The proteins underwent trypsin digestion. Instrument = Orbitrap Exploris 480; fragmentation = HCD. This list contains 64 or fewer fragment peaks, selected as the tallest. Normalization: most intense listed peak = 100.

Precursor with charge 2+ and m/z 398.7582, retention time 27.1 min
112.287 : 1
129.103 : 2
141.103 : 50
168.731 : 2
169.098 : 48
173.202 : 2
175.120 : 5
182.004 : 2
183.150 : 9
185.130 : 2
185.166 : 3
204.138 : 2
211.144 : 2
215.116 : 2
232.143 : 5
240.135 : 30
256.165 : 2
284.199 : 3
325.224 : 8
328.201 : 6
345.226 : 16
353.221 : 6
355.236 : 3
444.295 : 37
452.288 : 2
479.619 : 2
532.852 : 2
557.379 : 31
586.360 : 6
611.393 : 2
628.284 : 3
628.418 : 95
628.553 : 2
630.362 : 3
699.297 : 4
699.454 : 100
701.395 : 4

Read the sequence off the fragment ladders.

The precursor has m/z 398.7582 and charge 2+, which gives a neutral mass of 795.502 Da.

y fragments, read from the C-terminus, starting with one water and one proton (19.018):
y1 175.120: +156.102 = R
y2 232.143: +57.023 = G
y3 345.226: +113.083 = L/I
y4 444.295: +99.069 = V
y5 557.379: +113.084 = L/I
y6 628.418: +71.039 = A
y7 699.454: +71.036 = A
Step from the final y ion to the whole peptide (MH+): 97.06 = P

b-ion series, N-terminus onward, starting at 1.007 (a proton):
b2 169.098: +168.091 = a gap that fits A + P (order open)
b3 240.135: +71.037 = A
b4 353.221: +113.086 = L/I
b5 452.288: +99.067 = V
Delta mass, final b ion to full peptide (MH+ minus water): 326.21 = a gap that this step does not resolve

With a calculated mass of 795.497 Da, PAALVLGR is the matched peptide. Caveat: nothing in these steps tells L from I.

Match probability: 99%
Fragment assignments: 141.103 [a2]; 169.098 [b2]; 175.120 [y1]; 185.130 [internal AL]; 215.116 [y2-NH3]; 232.143 [y2]; 240.135 [b3]; 256.165 [internal AAL]; 284.199 [internal ALV]; 325.224 [a4]; 328.201 [y3-NH3]; 345.226 [y3]; 353.221 [b4]; 355.236 [internal AALV]; 444.295 [y4]; 452.288 [b5]; 557.379 [y5]; 611.393 [y6-NH3]; 628.418 [y6]; 699.454 [y7]